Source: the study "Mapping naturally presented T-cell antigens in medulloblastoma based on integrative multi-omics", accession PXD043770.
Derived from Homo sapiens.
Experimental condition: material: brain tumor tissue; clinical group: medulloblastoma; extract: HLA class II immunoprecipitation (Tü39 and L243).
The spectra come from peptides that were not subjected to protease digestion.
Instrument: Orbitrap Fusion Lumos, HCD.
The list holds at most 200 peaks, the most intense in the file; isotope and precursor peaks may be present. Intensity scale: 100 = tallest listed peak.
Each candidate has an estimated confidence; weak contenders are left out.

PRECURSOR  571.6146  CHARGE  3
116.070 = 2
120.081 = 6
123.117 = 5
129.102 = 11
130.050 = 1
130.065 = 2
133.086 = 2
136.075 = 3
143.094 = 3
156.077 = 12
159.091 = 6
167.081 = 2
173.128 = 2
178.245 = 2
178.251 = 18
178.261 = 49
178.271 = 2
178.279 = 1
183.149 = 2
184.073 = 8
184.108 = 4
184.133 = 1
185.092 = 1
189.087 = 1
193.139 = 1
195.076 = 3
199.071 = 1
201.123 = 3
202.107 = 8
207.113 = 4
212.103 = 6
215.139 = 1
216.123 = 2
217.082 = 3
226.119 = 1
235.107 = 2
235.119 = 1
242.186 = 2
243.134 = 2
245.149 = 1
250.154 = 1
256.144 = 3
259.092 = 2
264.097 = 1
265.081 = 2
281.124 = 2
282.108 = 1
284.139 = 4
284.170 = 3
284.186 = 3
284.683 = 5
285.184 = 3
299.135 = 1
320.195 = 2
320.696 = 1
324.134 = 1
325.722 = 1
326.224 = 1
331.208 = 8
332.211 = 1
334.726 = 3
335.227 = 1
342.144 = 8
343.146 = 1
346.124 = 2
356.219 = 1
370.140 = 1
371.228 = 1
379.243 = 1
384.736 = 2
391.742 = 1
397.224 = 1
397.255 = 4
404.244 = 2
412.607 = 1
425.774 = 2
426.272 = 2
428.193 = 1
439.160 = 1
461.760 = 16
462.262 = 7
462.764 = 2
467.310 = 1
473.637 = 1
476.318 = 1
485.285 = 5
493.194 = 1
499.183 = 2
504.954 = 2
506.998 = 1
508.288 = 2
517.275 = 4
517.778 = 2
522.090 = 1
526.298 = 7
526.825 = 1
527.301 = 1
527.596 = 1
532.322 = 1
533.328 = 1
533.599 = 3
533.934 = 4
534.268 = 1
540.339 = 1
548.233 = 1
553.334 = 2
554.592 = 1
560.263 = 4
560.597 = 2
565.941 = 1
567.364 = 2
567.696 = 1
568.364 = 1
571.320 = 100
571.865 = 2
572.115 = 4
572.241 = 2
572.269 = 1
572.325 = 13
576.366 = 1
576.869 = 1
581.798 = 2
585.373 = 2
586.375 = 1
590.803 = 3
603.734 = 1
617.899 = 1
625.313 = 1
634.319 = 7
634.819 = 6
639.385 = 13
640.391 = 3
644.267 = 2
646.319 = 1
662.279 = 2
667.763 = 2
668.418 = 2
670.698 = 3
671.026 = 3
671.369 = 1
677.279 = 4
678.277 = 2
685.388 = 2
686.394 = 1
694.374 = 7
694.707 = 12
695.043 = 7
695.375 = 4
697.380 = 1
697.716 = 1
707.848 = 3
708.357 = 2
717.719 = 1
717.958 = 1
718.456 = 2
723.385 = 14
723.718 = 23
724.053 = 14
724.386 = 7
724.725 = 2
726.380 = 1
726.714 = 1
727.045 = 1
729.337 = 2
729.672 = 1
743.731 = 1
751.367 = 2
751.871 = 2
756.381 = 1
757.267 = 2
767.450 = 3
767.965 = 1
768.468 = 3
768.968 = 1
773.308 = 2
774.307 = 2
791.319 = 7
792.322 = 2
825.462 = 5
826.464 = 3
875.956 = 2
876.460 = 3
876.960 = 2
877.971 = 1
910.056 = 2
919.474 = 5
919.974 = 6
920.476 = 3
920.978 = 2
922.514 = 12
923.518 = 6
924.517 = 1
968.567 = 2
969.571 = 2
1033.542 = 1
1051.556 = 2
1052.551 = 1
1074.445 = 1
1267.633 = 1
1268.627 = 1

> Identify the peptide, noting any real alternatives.
NPSFSEEPWLEIKH
Confidence in the match: very high

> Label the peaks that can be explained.
120.081  Imm-F
156.077  y1+
159.091  Imm-W
184.108  a2+
195.076  b2-NH3+
212.103  b2+
281.124  b3-H2O+
282.108  b3-NH3+
284.170  y2+
299.135  b3+
320.195  y5++
320.696  y5++ iso1
346.124  int(SEE)
356.219  int(LEI)
371.228  int(EIK)
379.243  y3-H2O+
397.224  int(PWL)
397.255  y3+
428.193  b4-H2O+
461.760  y7++
462.262  y7++ iso1
462.764  y7++ iso2
493.194  int(FSEE)
508.288  y4-H2O+
517.275  y8-H2O++
517.778  y8-H2O++ iso1
526.298  y4+
527.301  y4+ iso1
533.599  y13+++
533.934  y13+++ iso1
534.268  y13+++ iso2
548.233  int(PSFSE)
565.941  precursor-NH3+++
581.798  y9-H2O++
590.803  y9++
625.313  y10-H2O++
634.319  y10++
634.819  y10++ iso1
639.385  y5+
640.391  y5+ iso1
644.267  b6-H2O+
662.279  b6+
677.279  int(PSFSEE)
678.277  int(PSFSEE) iso1
707.848  y11++
751.367  y12++
751.871  y12++ iso1
773.308  b7-H2O+
774.307  b7-H2O+ iso1
791.319  b7+
792.322  b7+ iso1
825.462  y6+
826.464  y6+ iso1
922.514  y7+
923.518  y7+ iso1
924.517  y7+ iso2
1033.542  y8-H2O+
1051.556  y8+
1052.551  y8+ iso1
1074.445  b9+
1267.633  y10+
1268.627  y10+ iso1